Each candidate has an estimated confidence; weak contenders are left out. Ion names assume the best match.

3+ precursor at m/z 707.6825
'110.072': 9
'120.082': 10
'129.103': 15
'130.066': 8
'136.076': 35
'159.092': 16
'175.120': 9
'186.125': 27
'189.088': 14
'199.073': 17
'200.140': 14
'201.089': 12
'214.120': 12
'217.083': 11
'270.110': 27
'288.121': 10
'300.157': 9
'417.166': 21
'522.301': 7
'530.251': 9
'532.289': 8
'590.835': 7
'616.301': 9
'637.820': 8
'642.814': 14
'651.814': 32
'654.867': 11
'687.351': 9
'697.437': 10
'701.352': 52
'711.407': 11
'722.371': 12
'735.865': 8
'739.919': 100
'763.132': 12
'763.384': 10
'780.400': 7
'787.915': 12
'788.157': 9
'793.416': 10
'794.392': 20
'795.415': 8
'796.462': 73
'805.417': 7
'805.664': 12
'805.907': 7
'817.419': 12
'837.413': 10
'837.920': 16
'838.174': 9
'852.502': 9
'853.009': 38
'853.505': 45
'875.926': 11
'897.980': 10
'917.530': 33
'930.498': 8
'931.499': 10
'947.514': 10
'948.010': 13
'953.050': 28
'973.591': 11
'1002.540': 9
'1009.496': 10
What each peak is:
- y1+ +R, 175.120
- y14++, 837.413
- b2+ +NV, 214.120
- y7-NH3+, 795.415
- a2+, 186.125
- imm(H), 110.072
- imm(F), 120.082
- imm(W), 159.092
- y14++ isotope, 837.920
Possible peptides:
1. NVSFGFWENLDSNHTVVR [tentative]

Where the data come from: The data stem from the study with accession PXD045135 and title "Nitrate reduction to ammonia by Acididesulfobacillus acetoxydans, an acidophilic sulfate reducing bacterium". The sample analysed here came from Acididesulfobacillus acetoxydans. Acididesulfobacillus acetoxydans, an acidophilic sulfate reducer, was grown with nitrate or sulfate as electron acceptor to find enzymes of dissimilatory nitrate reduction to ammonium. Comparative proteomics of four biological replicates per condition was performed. Conditions of this sample: strain: DSM 29876; material: cells; medium: anoxic basal medium with glycerol and yeast extract; time: mid-exponential phase; treatment: nitrate as electron acceptor (20 mM nitrate). Digestion protease: trypsin. Note that the data were acquired on Orbitrap Exploris 480 with HCD fragmentation.